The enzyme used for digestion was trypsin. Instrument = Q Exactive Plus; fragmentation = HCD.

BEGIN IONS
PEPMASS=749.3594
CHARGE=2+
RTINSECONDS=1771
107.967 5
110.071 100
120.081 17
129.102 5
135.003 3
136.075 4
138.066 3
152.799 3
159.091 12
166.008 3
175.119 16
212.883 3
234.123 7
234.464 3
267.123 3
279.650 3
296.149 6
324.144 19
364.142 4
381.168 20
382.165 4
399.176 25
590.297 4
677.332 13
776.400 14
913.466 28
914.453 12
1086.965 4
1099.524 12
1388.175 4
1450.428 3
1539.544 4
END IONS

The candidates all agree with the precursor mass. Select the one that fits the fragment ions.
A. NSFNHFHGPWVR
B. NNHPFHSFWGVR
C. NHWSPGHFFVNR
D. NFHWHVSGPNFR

Result: D, NFHWHVSGPNFR. Series b and y, matched ions: 1 for A, 1 for B, 1 for C and 7 for D.

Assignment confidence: confident, 99%
Fragment ions: 175.119 is y1; 590.297 is y5; 677.332 is y6; 776.400 is y7; 913.466 is y8; 1099.524 is y9; 399.176 is b3; 381.168 is b3-H2O; 234.123 is a2; 296.149 is internal-HW-CO; 324.144 is internal-HW; 110.071 is imm(H); 120.081 is imm(F); 159.091 is imm(W)